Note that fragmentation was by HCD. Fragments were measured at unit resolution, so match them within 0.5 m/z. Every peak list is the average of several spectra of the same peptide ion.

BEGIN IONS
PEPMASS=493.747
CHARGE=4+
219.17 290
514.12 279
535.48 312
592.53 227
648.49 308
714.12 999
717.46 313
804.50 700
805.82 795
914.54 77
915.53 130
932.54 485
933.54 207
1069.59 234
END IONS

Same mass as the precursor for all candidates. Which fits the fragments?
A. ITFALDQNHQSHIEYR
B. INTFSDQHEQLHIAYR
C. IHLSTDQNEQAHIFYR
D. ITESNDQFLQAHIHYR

ITFALDQNHQSHIEYR, option A.

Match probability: 0.99
Marked peaks:
- y11++, 714.12
- y13++, 805.82
- y6, 804.50
- y7, 932.54
- y5, 717.46
- y8++, 535.48
- y12+++, 514.12
- y8, 1069.59
- y9++, 592.53
- y7 iso1, 933.54
- y7-NH3, 915.53
- y7-H2O, 914.54